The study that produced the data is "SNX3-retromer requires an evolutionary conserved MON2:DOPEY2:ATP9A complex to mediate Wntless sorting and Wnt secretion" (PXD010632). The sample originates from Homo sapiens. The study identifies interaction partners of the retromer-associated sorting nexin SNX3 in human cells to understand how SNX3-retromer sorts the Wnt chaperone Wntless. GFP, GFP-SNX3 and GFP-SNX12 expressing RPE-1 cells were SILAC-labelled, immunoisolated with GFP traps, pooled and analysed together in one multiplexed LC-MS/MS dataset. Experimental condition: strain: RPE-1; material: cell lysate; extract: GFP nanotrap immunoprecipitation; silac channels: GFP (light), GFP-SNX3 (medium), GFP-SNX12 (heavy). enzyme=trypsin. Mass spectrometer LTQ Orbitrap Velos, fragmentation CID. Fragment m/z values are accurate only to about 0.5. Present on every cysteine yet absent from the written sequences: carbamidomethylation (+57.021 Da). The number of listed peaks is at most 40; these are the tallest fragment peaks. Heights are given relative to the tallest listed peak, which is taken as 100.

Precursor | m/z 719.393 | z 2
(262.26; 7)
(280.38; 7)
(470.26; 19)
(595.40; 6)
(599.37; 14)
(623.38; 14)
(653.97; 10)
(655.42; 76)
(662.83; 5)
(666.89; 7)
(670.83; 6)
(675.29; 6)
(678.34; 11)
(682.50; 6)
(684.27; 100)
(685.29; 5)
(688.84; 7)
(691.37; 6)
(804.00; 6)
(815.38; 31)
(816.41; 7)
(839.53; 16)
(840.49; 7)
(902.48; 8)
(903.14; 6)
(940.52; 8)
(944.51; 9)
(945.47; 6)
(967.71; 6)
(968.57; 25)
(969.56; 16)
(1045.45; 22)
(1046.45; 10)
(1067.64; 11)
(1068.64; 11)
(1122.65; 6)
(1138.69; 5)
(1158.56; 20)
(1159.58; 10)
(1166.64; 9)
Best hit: LR[Label:13C(6)15N(4)]ITESEEVVSR[Label:13C(6)15N(4)]
Confidence in the match: 99%
Other contenders: none
Chemical formula: C47[13C]12H104N10[15N]8O22; Matched intensity: 53%; Bond coverage: 9 of 11; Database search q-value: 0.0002; Source protein: Prelamin-A/C (LMNA, P02545); Location: 61-72; Protein's organism: Homo sapiens; Precursor neutral mass: 1436.771 Da; Stretches of unproven order: S6-E7, S11-R12
Ions assigned: 262.26: b2-H2O; 280.38: b2; 470.26: y4; 595.40: a5; 599.37: y5; 623.38: b5; 653.97: y11-H2O++; 662.83: y11++; 682.50: a6; 815.38: y7; 816.41: y7 isotope; 839.53: b7; 840.49: b7 isotope; 940.52: a8; 944.51: y8; 945.47: y8 isotope; 968.57: b8; 969.56: b8 isotope; 1045.45: y9; 1046.45: y9 isotope; 1067.64: b9; 1138.69: a10; 1158.56: y10; 1159.58: y10 isotope; 1166.64: b10